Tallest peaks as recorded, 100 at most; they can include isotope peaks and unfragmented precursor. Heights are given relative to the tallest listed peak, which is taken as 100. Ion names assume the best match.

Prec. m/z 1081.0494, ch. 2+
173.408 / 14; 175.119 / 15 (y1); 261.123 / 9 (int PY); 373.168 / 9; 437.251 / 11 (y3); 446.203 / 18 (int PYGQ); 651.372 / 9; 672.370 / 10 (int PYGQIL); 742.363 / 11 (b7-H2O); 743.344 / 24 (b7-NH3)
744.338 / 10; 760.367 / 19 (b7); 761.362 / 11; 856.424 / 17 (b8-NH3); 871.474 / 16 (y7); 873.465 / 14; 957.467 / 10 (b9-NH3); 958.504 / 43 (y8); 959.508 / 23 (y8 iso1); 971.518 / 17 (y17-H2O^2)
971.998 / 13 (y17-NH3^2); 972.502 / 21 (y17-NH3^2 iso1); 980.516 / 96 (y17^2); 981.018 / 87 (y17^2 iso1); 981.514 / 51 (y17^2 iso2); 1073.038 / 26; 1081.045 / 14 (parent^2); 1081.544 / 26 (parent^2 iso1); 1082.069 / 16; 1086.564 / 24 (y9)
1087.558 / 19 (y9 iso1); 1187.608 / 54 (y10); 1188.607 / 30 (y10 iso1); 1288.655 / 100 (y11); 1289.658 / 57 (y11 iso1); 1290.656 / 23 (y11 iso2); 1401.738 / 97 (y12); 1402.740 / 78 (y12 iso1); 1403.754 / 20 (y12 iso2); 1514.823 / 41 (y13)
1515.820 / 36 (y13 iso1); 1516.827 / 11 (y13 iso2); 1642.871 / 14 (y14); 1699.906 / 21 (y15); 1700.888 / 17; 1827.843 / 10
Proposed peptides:
  NSPYGQILTTQSGYTLYVR [99%]
Modifications: none | Calculated mass: 2160.0851 Da | Intensity explained: 90% | Cleavages seen: 12 of 18 | Protein match: Lipoprotein (FEAC_11300, A0A0D8FY41) | Measured neutral mass: 2160.084 Da

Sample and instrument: The biological material was derived from Ferrimicrobium acidiphilum DSM 19497. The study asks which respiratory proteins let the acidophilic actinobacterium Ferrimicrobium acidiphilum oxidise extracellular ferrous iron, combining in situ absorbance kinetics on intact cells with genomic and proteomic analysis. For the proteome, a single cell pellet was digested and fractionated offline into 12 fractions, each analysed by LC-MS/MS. Enzymatic digestion was performed using trypsin. Which instrument and fragmentation? Orbitrap Fusion and HCD.